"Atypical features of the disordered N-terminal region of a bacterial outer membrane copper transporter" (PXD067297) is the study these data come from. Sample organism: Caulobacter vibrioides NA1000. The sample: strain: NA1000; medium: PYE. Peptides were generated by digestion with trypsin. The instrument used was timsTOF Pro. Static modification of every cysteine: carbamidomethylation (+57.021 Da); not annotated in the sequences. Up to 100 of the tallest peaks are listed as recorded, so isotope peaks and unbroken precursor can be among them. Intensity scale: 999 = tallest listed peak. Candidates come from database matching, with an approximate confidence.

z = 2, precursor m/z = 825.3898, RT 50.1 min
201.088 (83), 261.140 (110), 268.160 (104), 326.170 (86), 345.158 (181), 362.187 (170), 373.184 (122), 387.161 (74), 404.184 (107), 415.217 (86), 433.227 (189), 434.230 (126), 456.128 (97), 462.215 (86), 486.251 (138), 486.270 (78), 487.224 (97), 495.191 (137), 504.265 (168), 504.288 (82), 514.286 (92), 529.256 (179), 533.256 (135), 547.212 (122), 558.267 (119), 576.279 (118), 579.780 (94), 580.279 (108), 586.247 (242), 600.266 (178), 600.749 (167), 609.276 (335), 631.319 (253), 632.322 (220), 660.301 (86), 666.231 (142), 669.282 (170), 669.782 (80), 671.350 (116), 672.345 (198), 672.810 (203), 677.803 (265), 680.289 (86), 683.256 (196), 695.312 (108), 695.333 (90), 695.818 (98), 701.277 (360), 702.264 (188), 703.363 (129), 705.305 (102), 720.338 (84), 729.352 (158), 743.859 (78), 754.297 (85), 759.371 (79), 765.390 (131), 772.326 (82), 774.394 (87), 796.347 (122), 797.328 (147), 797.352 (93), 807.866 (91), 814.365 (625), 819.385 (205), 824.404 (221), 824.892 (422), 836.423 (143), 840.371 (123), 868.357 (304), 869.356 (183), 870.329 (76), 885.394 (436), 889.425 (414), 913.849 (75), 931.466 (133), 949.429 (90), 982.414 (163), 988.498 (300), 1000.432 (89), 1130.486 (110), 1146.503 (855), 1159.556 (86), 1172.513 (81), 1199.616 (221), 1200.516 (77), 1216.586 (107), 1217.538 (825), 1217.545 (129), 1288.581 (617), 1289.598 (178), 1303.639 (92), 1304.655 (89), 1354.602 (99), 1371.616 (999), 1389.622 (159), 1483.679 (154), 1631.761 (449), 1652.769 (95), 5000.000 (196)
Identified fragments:
- 261.140: y(2) +LE
- 362.187: y(3) +T
- 433.227: y(4) +A
- 504.265: y(5) +A
- 765.390: y(7) +NF
- 836.423: y(8) +A
- 586.247: b(5)
- 701.277: b(6) +D
- 814.365: b(7) +L
- 885.394: b(8) +A
- 1146.503: b(10) +NF
- 1217.545: b(11) +A
- 1288.581: b(12) +A
- 1389.622: b(13) +T
- 415.217: y(4)-H2O
- 486.251: y(5)-H2O
- 819.385: y(8)-NH3
- 683.256: b(6)-H2O
- 796.347: b(7)-H2O
- 797.328: b(7)-NH3
- 868.357: b(8)-NH3
- 982.414: b(9)-NH3
- 1200.516: b(11)-NH3
- 1371.616: b(13)-H2O
- 797.352: b(7)-H2O 13C
- 869.356: b(8)-NH3 13C
Best match: LDDNQDLANFAATLE, firm, 99%
Modified residues: none; Calculated monoisotopic mass: 1648.7580 Da; Precursor mass error: +4.2 ppm; Share of listed intensity explained: 39%; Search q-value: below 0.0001; Source protein: Isocitrate dehydrogenase [NADP] (CCNA_02607, A0A0H3C9I5); Position in protein: 344-358; Organism: Caulobacter vibrioides; Measured neutral mass: 1648.765 Da; Residues the ladder does not order: L1-Q5, N9-F10, L14-E15